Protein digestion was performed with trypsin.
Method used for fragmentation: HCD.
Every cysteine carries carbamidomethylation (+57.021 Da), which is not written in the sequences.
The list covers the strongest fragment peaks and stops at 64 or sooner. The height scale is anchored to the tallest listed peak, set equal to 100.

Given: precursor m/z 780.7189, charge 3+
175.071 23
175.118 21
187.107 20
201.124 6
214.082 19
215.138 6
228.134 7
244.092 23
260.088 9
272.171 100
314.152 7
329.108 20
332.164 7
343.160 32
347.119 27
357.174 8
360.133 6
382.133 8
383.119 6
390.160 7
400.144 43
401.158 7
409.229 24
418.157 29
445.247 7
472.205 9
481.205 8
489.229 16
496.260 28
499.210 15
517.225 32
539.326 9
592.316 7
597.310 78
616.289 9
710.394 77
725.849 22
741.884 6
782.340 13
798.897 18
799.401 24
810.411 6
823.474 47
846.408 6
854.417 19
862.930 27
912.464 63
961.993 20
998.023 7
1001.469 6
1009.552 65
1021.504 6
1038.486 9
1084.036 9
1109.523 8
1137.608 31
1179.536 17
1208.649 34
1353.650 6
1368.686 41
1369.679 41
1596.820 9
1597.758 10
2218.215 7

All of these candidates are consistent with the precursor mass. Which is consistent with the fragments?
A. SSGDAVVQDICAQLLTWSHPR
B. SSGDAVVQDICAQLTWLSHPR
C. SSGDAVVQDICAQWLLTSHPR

Choose C, SSGDAVVQDICAQWLLTSHPR.

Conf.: high, 99%
Fragment matches: 175.071 -> b2; 175.118 -> y1; 214.082 -> b3-18; 215.138 -> int(LT); 228.134 -> int(VQ); 244.092 -> int(QD); 260.088 -> int(SGD); 272.171 -> y2; 329.108 -> b4-18; 343.160 -> int(VQD); 347.119 -> b4; 357.174 -> int(QDI); 360.133 -> int(CAQ); 390.160 -> a5; 400.144 -> b5-18; 409.229 -> y3; 418.157 -> b5; 489.229 -> a6; 496.260 -> y4; 499.210 -> b6-18; 517.225 -> b6; 597.310 -> y5; 616.289 -> b7; 710.394 -> y6; 798.897 -> y13(2+); 799.401 -> y13(2+) isotope; 823.474 -> y7; 854.417 -> y14-17(2+); 862.930 -> y14(2+); 912.464 -> y15(2+); 961.993 -> y16(2+); 1009.552 -> y8; 1137.608 -> y9; 1208.649 -> y10; 1368.686 -> y11; 1369.679 -> y11 isotope